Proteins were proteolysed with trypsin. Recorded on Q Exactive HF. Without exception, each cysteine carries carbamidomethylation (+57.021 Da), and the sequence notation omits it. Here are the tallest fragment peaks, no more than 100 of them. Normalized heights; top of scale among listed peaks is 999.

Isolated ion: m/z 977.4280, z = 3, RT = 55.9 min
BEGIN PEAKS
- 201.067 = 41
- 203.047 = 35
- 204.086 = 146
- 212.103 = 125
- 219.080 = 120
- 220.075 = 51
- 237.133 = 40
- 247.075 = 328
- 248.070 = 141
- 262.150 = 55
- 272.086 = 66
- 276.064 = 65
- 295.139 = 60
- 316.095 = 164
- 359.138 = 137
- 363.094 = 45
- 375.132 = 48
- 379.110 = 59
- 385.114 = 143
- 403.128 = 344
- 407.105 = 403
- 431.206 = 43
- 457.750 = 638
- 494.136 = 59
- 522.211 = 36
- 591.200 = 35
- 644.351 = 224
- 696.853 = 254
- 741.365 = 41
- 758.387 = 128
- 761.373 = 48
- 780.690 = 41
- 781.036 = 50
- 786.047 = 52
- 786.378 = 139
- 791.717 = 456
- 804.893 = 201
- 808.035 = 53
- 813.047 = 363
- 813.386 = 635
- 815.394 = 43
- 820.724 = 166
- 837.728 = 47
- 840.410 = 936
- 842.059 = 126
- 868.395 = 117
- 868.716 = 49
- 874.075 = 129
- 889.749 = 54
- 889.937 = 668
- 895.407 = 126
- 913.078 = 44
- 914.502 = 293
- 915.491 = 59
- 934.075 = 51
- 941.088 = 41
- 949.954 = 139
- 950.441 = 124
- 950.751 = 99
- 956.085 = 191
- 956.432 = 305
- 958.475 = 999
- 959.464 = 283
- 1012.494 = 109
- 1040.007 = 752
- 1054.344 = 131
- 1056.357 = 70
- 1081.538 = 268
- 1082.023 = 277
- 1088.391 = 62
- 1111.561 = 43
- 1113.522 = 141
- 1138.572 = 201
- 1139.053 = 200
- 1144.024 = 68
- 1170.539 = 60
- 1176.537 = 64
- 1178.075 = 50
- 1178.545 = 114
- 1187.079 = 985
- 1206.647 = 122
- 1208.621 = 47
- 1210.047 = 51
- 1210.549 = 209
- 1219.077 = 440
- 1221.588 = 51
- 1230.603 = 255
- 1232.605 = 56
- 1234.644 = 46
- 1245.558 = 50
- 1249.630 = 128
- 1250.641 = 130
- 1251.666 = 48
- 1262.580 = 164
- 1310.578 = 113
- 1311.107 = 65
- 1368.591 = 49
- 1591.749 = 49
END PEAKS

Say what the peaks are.
212.103: int PN, 219.080: a2, 220.075: int CS-CO, 237.133: int HV, 247.075: b2, 248.070: int CS, 262.150: y2, 276.064: int DC, 359.138: int PNM(ox), 363.094: int DCS, 379.110: a3, 407.105: b3, 431.206: y3-NH3, 457.750: y7 2+, 494.136: b4, 644.351: y5, 696.853: y11 2+, 741.365: y6-NH3, 758.387: y6, 761.373: y12 2+, 804.893: y13 2+, 840.410: y14 2+, 842.059: y21 3+, 889.937: y15 2+, 895.407: y22 3+, 914.502: y7, 949.954: y16-NH3 2+, 958.475: y16 2+, 1012.494: y8-NH3, 1040.007: y17 2+, 1088.391: b9-CH4SO, 1111.561: y9-NH3, 1113.522: y18 2+, 1170.539: y19 2+, 1210.047: y20-H2O 2+, 1210.549: y20-NH3 2+, 1219.077: y20 2+, 1262.580: y21 2+, 1591.749: y13-NH3

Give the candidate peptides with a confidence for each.
* MDCSPNM(ox)YHVASEYTVDRNPVWSR: 0.99